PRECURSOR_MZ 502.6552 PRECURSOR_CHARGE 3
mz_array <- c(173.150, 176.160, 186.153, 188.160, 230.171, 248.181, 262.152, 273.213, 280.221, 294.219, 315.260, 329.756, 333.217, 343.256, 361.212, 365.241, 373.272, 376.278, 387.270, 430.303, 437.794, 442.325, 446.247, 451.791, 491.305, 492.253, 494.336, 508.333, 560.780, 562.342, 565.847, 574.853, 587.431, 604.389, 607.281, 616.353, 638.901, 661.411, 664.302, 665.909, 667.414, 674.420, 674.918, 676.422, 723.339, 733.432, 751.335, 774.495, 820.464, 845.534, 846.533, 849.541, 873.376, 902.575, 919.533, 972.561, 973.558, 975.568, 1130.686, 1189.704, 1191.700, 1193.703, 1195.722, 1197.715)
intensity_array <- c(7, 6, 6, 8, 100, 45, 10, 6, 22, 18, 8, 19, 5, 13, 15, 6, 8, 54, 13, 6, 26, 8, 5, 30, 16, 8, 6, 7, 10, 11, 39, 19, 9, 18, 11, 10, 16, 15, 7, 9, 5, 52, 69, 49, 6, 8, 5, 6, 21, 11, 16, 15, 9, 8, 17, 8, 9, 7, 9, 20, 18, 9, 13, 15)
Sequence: [+229.1629]-K[+229.1629]VSELDK[+229.1629], 99%
Modified residues: a TMT 6/10/11-plex tag on the N-terminus, a TMT 6/10/11-plex tag on K1 and a TMT 6/10/11-plex tag on K7 | Chemical formula: C59[13C]12H123N12[15N]3O19 | Theoretical neutral mass: 1504.9433 Da | Share of listed intensity explained: 35% | Cleavages seen: 6 of 6 | Protein: Tyrosine 3-monooxygenase (Th, P04177) | Measured neutral mass: 1504.944 Da | Residues the ladder does not order: none
Fragment matches: 230.171 is tag ion | 294.219 is b1++ | 376.278 is y1+ | 387.270 is b3++ | 451.791 is b4++ | 491.305 is y2+ | 508.333 is b5++ | 565.847 is b6++ | 587.431 is b1+ | 604.389 is y3+ | 733.432 is y4+ | 820.464 is y5+ | 902.575 is b4+ | 919.533 is y6+ | 1130.686 is b6+

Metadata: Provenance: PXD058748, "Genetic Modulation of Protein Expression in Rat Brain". Material from Rattus norvegicus was analysed. Experimental condition: material: whole brain. Digestion was done with trypsin. Fragmentation by HCD; spectra measured on Orbitrap Fusion.